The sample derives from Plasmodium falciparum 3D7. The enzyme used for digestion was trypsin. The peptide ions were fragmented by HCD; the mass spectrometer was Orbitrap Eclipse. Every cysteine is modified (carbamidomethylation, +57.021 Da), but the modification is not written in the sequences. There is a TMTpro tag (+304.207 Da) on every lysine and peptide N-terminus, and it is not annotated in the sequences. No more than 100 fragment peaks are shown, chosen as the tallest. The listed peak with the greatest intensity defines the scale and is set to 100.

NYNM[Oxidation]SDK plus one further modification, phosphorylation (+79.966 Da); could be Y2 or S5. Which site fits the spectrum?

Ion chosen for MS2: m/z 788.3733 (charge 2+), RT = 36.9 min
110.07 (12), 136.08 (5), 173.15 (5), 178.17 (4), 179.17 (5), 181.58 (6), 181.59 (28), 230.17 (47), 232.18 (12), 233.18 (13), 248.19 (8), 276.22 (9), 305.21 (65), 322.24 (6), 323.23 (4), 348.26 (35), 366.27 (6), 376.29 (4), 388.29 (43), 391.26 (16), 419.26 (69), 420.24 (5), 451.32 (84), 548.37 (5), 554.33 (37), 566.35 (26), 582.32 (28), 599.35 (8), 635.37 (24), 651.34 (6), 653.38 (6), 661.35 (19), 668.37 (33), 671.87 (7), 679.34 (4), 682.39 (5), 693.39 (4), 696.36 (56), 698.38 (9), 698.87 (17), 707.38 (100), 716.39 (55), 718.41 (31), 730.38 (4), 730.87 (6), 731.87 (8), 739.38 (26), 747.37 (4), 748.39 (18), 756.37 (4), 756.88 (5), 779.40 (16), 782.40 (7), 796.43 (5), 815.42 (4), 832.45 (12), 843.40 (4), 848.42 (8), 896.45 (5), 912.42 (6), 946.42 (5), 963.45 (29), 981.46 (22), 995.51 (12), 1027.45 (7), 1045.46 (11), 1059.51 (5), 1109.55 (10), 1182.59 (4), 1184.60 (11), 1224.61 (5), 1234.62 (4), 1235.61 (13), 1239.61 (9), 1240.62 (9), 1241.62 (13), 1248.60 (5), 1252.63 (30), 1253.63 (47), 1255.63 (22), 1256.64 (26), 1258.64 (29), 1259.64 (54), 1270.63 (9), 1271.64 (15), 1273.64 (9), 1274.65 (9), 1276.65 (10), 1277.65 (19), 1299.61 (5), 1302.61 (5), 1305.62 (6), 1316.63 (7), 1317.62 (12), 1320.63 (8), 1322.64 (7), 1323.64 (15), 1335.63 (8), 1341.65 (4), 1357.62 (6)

The peptide is NYNM[Oxidation]S[Phospho]DK, with the modification on S5. The modification must be on S5, not on Y2, to fit b2 at 582.32, b3 at 696.36 and b4 at 843.40.

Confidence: very high, 99%
Labelled peaks: 136.08 = immonium Y, 305.21 = cleaved tag, 391.26 = a1, 419.26 = b1, 451.32 = y1, 554.33 = a2, 566.35 = y2, 582.32 = b2, 635.37 = y3-H3PO4, 668.37 = a3, 679.34 = b3-NH3, 696.36 = b3, 739.38 = parent-H3PO4²⁺, 756.37 = parent-CH4SO²⁺, 756.88 = parent-CH4SO²⁺ M+1, 779.40 = b4-CH4SO, 782.40 = y4-H3PO4, 843.40 = b4, 896.45 = y5-H3PO4, 912.42 = b5-H3PO4, 1027.45 = b6-H3PO4, 1059.51 = y6-H3PO4